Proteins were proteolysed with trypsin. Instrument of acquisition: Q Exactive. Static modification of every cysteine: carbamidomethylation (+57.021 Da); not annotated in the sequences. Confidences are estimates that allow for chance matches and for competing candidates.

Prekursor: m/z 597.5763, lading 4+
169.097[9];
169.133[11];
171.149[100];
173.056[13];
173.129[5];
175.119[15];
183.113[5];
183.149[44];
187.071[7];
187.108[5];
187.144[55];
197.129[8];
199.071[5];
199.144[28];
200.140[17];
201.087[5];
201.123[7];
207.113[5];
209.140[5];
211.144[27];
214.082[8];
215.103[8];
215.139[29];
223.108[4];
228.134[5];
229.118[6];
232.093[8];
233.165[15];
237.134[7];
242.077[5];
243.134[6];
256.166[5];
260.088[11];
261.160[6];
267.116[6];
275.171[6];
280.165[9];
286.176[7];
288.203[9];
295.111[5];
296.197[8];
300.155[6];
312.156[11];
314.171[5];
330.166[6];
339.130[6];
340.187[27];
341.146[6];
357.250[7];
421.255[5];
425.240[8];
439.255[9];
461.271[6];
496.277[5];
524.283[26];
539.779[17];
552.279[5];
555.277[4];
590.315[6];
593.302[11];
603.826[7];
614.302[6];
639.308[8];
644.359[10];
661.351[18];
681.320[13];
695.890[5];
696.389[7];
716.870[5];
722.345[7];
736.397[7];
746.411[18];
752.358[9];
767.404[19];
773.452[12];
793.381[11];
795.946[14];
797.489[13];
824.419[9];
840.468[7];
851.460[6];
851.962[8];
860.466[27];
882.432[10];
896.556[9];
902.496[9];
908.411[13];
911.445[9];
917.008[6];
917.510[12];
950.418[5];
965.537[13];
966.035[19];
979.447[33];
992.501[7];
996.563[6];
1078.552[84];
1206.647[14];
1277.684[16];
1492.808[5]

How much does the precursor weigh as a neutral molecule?
Take the m/z, subtract 1.00728, multiply what remains by 4, and you get 2386.276 Da.

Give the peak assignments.
175.119 is y1 +R | 524.283 is y4 +SYV | 639.308 is y5 +D | 767.404 is y6 +K | 882.432 is y7 +D | 1078.552 is y9 +PV | 539.779 is y9^2 | 1206.647 is y10 +K | 603.826 is y10^2 | 1277.684 is y11 +A | 695.890 is y12^2 +L | 746.411 is y13^2 +T | 795.946 is y14^2 +V | 860.466 is y15^2 +E | 917.008 is y16^2 +I | 965.537 is y17^2 +P | 199.144 is b2 +VV | 314.171 is b3 +D | 555.277 is b6 +GSP | 851.460 is y15-H2O^2 | 171.149 is a2 | 286.176 is a3 | 242.077 is int(DGS-H2O) | 260.088 is int(DGS) | 312.156 is int(PVD) | 330.166 is int(EVT) | 340.187 is int(PIE) | 439.255 is int(PIEV) | 696.389 is y12^2 isotope | 851.962 is y15-H2O^2 isotope | 917.510 is y16^2 isotope | 966.035 is y17^2 isotope

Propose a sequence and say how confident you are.
  VVDGSPIEVTLAKPVDKDSYVR (99%)

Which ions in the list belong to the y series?
y1, y4, y5, y6, y7, y9, y10, y11, y12, y13, y14, y15, y16 and y17.

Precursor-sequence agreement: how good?
The m/z calculates to 597.5759, so the error is +0.7 ppm.

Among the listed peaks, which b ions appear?
b2, b3 and b6.

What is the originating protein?
APOBEC1 complementation factor (a1cf, A0A8C4F0L1), residues 315 to 336.